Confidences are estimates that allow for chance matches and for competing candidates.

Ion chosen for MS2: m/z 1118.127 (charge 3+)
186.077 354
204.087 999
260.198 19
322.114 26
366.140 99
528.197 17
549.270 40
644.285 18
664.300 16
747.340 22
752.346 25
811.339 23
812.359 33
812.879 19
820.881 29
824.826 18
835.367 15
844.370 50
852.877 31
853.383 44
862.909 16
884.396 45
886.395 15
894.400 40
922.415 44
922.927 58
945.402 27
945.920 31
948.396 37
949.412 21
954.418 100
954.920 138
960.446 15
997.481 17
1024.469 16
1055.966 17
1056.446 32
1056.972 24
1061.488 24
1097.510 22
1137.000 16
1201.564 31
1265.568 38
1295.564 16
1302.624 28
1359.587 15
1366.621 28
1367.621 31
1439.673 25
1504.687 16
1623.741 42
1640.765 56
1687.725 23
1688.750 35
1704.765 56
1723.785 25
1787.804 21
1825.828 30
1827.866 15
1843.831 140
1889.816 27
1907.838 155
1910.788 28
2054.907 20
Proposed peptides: {"SNHTGFLHM(ox)DC(cam)EIK with an N-glycan of about 1648 Da, composition not settled": 0.90}
Ions assigned:
- 186.077: ox HexNAc-H2O
- 204.087: ox HexNAc
- 260.198: y2
- 322.114: b3-NH3
- 366.140: ox HexHexNAc
- 528.197: ox Hex2HexNAc
- 549.270: y4
- 644.285: b6
- 664.300: y5
- 747.340: y6-CH4SO
- 752.346: y12++
- 811.339: y6
- 852.877: Y0++
- 853.383: Y0++ iso1
- 884.396: y7-CH4SO
- 948.396: y7
- 954.418: Y1++
- 954.920: Y1++ iso1
- 997.481: y8-CH4SO
- 1055.966: Y2++
- 1061.488: y8
- 1137.000: Y3++
- 1265.568: y10
- 1302.624: y11-CH4SO
- 1366.621: y11
- 1367.621: y11 iso1
- 1439.673: y12-CH4SO
- 1704.765: Y0
- 1907.838: Y1

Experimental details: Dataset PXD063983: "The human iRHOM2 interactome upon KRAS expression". Organism: Homo sapiens. The sample: material: cells (anti-HA immunoprecipitate); genotype: HA-iRhom2 wild type; treatment: KRAS G12V expression; medium: DMEM high glucose with 10% FBS; extract: anti-HA pull-down, on-bead tryptic digest. Protease used: trypsin. The instrument was Q Exactive, and the fragmentation method was HCD.